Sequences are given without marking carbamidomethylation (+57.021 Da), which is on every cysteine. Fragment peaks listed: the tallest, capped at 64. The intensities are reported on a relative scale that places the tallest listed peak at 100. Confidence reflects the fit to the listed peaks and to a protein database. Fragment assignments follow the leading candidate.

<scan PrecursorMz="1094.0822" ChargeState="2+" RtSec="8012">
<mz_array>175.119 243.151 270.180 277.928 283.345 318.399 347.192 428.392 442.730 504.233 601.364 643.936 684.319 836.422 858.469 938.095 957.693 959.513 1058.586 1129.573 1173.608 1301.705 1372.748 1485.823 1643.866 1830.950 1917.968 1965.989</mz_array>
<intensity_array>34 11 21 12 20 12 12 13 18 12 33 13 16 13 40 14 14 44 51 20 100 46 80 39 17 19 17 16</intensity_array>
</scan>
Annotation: 175.119 y(1) +R, 601.364 y(5), 858.469 y(8) +GAE, 959.513 y(9) +T, 1058.586 y(10) +V, 1173.608 y(11) +D, 1301.705 y(12) +K, 1372.748 y(13) +A, 1485.823 y(14) +L, 1830.950 y(17) +SEE, 1917.968 y(18) +S, 270.180 b(3) +GLV, 1129.573 b(11), 684.319 b(7)-18
Possible identities:
1. GLVSSEELAKDVTGAEALLER, probability 99%
Modified residues: none | Elemental formula: C93H159N25O35 | Calculated mass: 2186.1430 Da | Explained intensity: 74% | Backbone bonds with an ion: 11 of 20 | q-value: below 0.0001 | Species: Dicentrarchus labrax | Measured neutral mass: 2186.150 Da | Residues the ladder does not order: G1-V3, S5-E7, G14-E16, A17-E20

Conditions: Sample origin: Dicentrarchus labrax. Recorded for this sample: material: liver; time: 85 days of feeding. Digestion of the proteins employed trypsin. Acquired on Q Exactive.